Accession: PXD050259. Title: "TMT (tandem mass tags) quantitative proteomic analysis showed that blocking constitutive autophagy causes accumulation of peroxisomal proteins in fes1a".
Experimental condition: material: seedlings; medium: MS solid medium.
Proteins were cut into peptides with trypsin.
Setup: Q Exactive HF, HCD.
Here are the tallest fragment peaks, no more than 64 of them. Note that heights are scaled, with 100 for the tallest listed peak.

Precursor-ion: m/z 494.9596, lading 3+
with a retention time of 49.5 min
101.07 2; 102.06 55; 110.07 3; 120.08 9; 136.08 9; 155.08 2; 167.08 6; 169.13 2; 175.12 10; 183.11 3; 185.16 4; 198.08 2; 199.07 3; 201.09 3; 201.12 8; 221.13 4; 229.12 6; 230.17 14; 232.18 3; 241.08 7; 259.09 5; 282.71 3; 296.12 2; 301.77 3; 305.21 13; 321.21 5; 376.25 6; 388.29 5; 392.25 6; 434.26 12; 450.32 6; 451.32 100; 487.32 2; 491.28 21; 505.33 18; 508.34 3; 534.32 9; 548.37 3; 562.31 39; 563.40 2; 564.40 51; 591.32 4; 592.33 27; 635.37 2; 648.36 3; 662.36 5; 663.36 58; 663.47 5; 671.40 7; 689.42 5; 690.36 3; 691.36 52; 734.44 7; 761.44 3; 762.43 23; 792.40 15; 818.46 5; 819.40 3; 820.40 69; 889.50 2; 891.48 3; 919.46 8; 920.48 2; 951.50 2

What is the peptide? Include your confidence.
1. [TMTpro]-EGAEEVLK[TMTpro] (prob. 0.99)

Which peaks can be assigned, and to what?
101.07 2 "n/a"; 102.06 55 "immonium E"; 110.07 3 "n/a"; 120.08 9 "n/a"; 136.08 9 "n/a"; 155.08 2 "n/a"; 167.08 6 "n/a"; 169.13 2 "n/a"; 175.12 10 "n/a"; 183.11 3 "n/a"; 185.16 4 "n/a"; 198.08 2 "n/a"; 199.07 3 "n/a"; 201.09 3 "int. AE"; 201.12 8 "int. EV-CO"; 221.13 4 "n/a"; 229.12 6 "int. EV"; 230.17 14 "n/a"; 232.18 3 "n/a"; 241.08 7 "int. EE-H2O"; 259.09 5 "int. EE"; 282.71 3 "y2(2+)"; 296.12 2 "n/a"; 301.77 3 "n/a"; 305.21 13 "cleaved tag"; 321.21 5 "n/a"; 376.25 6 "n/a"; 388.29 5 "n/a"; 392.25 6 "n/a"; 434.26 12 "b1"; 450.32 6 "n/a"; 451.32 100 "y1"; 487.32 2 "n/a"; 491.28 21 "b2"; 505.33 18 "n/a"; 508.34 3 "n/a"; 534.32 9 "a3"; 548.37 3 "n/a"; 562.31 39 "b3"; 563.40 2 "n/a"; 564.40 51 "y2"; 591.32 4 "n/a"; 592.33 27 "n/a"; 635.37 2 "n/a"; 648.36 3 "n/a"; 662.36 5 "n/a"; 663.36 58 "a4"; 663.47 5 "y3"; 671.40 7 "n/a"; 689.42 5 "n/a"; 690.36 3 "n/a"; 691.36 52 "b4"; 734.44 7 "n/a"; 761.44 3 "n/a"; 762.43 23 "n/a"; 792.40 15 "a5"; 818.46 5 "n/a"; 819.40 3 "n/a"; 820.40 69 "b5"; 889.50 2 "n/a"; 891.48 3 "a6"; 919.46 8 "b6"; 920.48 2 "n/a"; 951.50 2 "n/a"

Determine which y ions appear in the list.
y1, y2 and y3.

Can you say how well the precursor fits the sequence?
Calculated m/z 494.9602 implies an error of -1.1 ppm.

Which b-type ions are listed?
b1, b2, b3, b4, b5 and b6.